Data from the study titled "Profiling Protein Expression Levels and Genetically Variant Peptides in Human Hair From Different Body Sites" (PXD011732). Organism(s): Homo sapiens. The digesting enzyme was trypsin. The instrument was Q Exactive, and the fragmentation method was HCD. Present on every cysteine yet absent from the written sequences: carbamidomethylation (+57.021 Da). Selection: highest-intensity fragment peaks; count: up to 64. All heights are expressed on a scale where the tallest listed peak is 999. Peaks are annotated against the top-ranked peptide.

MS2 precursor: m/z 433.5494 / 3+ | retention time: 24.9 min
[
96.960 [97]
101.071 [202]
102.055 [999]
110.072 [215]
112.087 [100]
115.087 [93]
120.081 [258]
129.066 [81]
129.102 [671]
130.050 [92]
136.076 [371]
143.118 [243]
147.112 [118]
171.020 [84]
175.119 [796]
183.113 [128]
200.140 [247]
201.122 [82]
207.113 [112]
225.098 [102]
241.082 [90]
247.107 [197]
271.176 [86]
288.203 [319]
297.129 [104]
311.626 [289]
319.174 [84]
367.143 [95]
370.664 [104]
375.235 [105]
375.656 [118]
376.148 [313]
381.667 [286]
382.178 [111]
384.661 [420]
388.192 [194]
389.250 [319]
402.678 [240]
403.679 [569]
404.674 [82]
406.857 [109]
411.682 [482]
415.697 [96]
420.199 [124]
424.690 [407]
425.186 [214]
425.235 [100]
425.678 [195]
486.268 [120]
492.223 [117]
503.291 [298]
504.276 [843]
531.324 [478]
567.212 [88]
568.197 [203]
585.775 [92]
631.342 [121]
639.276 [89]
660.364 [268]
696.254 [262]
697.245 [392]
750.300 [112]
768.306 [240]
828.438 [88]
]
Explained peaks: y1 +R = 175.119, y2 +L = 288.203, y3 +S = 375.235, y5 +VG = 531.324, y6 +E = 660.364, y10^2 = 585.775, b5 = 639.276, b6 +E = 768.306, b6^2 = 384.661, y2-NH3 = 271.176, b4-H2O = 492.223, b4-NH3^2 = 247.107, b5-NH3^2 = 311.626, b6-H2O = 750.300, b6-H2O^2 = 375.656, b6-NH3^2 = 376.148, b7-H2O^2 = 425.186, b7-NH3^2 = 425.678, imm. E = 102.055, imm. H = 110.072, imm. R-NH3 = 112.087
Peptide call: KN(+0.98)HEEEVGSLR
Estimated confidence: probable
Could also be: none
PTMs: deamidation on N2; Molecular formula: C53H87N17O21; Precursor mass error: +0.1 ppm; Intensity explained: 39%; Backbone bonds with an ion: 6 of 10; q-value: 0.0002; Protein match: Keratin, type I cuticular Ha2 (KRT32, Q14532); Protein positions: 232-242; Protein's organism: Homo sapiens; Observed mass: 1297.626 Da; Residues whose order the peaks leave open: N2-E5, V7-G8